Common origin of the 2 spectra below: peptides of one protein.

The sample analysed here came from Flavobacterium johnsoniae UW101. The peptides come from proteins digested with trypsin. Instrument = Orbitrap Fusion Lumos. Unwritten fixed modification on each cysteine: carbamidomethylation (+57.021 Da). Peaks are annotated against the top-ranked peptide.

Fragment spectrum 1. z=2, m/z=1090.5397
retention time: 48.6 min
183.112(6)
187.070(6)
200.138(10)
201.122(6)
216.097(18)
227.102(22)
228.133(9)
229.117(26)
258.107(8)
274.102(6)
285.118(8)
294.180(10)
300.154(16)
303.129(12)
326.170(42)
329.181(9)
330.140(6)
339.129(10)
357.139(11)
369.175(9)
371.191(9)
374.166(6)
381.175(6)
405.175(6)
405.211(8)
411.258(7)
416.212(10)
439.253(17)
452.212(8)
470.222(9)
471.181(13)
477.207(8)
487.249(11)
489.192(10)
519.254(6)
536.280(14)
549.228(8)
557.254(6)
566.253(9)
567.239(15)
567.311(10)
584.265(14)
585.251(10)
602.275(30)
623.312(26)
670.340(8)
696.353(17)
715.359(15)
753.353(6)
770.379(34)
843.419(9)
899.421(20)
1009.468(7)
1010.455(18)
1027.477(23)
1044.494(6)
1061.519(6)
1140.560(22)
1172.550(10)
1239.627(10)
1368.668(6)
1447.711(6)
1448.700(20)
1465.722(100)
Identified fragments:
y2: 294.180
y4: 536.280
y5: 623.312
y6: 770.379
y7: 899.421
y8: 1027.477
y9: 1140.560
y10: 1239.627
y11: 1368.668
y12: 1465.722
b2: 229.117
b3: 300.154
b6: 602.275
b7: 715.359
y3-NH3: 405.211
y4-NH3: 519.254
y6-NH3: 753.353
y8-H2O: 1009.468
y8-NH3: 1010.455
y12-H2O: 1447.711
y12-NH3: 1448.700
b4-H2O: 369.175
b5-H2O: 470.222
b6-H2O: 584.265
b6-NH3: 585.251
a2: 201.122
int DA: 187.070
int NI-CO: 200.138
int TN: 216.097
int PE: 227.102
int NI: 228.133
int QE: 258.107
int DAS: 274.102
int STN-H2O: 285.118
int STN: 303.129
int PEV: 326.170
int TNI: 329.181
int SNQ: 330.140
int IQE: 371.191
int ASTN: 374.166
int QEF: 405.175
int STNI: 416.212
int IPEV: 439.253
int FSNQ: 477.207
int PEVIQ: 567.311
int PEVIQE: 696.353
Call: IDASTNIPEVIQEFSNQFK
Estimated confidence: secure
Lower-ranked matches: none

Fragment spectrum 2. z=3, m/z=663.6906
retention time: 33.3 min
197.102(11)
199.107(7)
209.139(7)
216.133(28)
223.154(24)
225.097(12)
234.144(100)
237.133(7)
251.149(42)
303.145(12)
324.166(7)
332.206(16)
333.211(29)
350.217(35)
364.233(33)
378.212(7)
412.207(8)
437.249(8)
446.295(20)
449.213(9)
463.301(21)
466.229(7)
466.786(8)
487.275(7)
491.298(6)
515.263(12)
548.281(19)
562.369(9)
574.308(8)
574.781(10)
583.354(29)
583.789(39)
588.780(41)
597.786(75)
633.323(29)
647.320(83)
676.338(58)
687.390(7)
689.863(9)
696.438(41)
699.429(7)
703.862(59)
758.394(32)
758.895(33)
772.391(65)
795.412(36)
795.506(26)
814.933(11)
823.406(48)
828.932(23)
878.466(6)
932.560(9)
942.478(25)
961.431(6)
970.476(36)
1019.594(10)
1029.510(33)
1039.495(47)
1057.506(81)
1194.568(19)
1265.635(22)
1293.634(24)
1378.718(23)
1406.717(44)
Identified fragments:
y2: 234.144
y3: 333.211
y4: 446.295
y5: 583.354
y6: 696.438
y7: 795.506
y8: 932.560
y8++: 466.786
y9: 1019.594
b3: 449.213
b4: 548.281
b5: 676.338
b6: 823.406
b6++: 412.207
b7: 970.476
b8: 1057.506
b9: 1194.568
b9++: 597.786
b10: 1293.634
b10++: 647.320
b11: 1406.717
b11++: 703.862
b12++: 772.391
b13++: 828.932
b14++: 878.466
y2-H2O: 216.133
b2-NH3: 303.145
b8-H2O: 1039.495
b9-H2O++: 588.780
a6: 795.412
a7: 942.478
a8: 1029.510
a10: 1265.635
a11: 1378.718
int SH-CO: 197.102
int HV-CO: 209.139
int IH-CO: 223.154
int SH: 225.097
int HV: 237.133
int IH: 251.149
int SHV: 324.166
int HVI: 350.217
int IHL: 364.233
int SHVI: 437.249
int VIHL: 463.301
int HVIH: 487.275
Call: YREVQFFSHVIHLVSK
Estimated confidence: secure
Lower-ranked matches: none

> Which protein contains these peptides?
Anthranilate synthase component 1 (Fjoh_4890, A5FA83).

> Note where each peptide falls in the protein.
IDASTNIPEVIQEFSNQFK (98-116), YREVQFFSHVIHLVSK (354-369).

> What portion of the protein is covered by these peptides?
Coverage = 35/483 residues = 7%.